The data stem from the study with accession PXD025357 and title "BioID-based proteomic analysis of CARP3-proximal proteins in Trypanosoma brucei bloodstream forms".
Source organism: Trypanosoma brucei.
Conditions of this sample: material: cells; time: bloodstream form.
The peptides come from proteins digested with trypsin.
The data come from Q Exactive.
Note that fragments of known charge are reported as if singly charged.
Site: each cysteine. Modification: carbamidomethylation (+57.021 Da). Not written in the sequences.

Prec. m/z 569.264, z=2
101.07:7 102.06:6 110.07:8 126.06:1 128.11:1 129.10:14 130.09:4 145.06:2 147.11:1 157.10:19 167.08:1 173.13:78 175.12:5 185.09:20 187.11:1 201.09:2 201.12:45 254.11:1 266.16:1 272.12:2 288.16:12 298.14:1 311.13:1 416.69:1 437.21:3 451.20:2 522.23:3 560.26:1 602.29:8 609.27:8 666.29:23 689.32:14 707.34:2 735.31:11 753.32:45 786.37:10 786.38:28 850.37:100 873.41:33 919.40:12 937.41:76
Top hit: TVSPSGSAM(+15.99)ER
Match probability: 99%
Calculated monoisotopic mass: 1136.5132 Da | Share of listed intensity explained: 91% | Cleavages seen: 8 of 10 | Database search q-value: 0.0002 | Protein match: Glycerol kinase, glycosomal (GK, Q9NJP9) | Residues: 483-493 | Species: Trypanosoma brucei | Precursor neutral mass: 1136.513 Da
Ions assigned:
101.07 7 ?
102.06 6 immonium E
110.07 8 ?
126.06 1 ?
128.11 1 ?
129.10 14 ?
130.09 4 ?
145.06 2 int SG
147.11 1 ?
157.10 19 int SP-CO
167.08 1 int SP-H2O
173.13 78 a2
175.12 5 y1
185.09 20 int SP
187.11 1 int VS
201.09 2 ?
201.12 45 b2
254.11 1 int SPS-H2O
266.16 1 ?
272.12 2 int SPS
288.16 12 b3
298.14 1 ?
311.13 1 ?
416.69 1 y8-H2O++
437.21 3 ?
451.20 2 y3
522.23 3 y4
560.26 1 prec-H2O++
602.29 8 y6-CH4SO
609.27 8 y5
666.29 23 y6
689.32 14 y7-CH4SO
707.34 2 ?
735.31 11 y7-H2O
753.32 45 y7
786.37 10 ?
786.38 28 y8-CH4SO
850.37 100 y8
873.41 33 y9-CH4SO
919.40 12 y9-H2O
937.41 76 y9